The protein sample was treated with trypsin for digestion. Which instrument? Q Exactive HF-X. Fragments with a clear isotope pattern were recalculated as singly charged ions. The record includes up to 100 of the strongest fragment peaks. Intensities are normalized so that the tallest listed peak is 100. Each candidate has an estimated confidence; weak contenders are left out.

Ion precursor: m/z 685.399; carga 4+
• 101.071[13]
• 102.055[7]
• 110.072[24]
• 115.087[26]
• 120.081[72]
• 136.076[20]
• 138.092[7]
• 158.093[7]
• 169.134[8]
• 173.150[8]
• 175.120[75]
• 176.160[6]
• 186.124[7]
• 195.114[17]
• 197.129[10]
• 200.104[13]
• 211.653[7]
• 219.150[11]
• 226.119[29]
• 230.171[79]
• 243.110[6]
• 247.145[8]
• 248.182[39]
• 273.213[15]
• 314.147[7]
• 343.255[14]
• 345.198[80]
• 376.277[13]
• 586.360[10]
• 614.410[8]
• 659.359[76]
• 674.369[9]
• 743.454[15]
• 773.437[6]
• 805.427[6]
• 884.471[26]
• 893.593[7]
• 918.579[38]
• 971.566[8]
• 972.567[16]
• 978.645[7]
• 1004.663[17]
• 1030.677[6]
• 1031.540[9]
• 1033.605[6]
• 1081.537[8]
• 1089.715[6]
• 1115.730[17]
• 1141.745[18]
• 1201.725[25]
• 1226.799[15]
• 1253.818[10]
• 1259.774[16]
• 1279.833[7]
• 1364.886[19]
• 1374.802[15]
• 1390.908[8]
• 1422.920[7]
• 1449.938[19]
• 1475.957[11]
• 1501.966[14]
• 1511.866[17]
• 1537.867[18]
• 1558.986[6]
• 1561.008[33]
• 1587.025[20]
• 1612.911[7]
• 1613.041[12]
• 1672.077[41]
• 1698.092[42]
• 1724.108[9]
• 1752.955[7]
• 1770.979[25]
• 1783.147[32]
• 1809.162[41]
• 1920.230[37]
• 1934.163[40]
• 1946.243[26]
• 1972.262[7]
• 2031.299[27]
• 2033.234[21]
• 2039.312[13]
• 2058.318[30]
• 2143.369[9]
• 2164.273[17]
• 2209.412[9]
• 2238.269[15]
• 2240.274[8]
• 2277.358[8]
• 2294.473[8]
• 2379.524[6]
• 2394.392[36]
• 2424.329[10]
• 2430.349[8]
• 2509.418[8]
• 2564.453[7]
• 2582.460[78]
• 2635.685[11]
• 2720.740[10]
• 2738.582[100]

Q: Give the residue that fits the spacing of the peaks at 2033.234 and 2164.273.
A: With a residue mass of 131.040, methionine (M) matches the gap of 131.039.

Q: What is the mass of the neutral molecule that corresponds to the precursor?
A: Evaluating 4 × (m/z − 1.00728) gives 2737.567 Da.

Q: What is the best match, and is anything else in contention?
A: {"[+229.1629]-N[+0.9840]GIIK[+229.1629]TDK[+229.1629]VFEVMLATDR": 0.99}

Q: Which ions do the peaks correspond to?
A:
ion	m/z
y1+	175.120
y7+	805.427
y9+	1081.537
y11+	1537.867
y17+	2394.392
b1+	345.198
b7+	1201.725
b8+	1558.986
b11+	1934.163
b12+	2033.234
b13+	2164.273
b14+	2277.358
b17+	2564.453
y1-NH3+	158.093
p+	2738.582
imm. E	102.055
imm. F	120.081
whole tag	230.171

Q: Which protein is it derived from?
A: Protein-L-isoaspartate(D-aspartate) O-methyltransferase (PCMT1, P22061), residues 20 to 37.

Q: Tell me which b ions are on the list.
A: b1, b7, b8, b11, b12, b13, b14 and b17.

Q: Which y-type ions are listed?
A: y1, y7, y9, y11 and y17.

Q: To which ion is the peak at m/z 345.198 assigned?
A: m/z 345.198 corresponds to b1+, i.e. the first residue (N), charge 1+.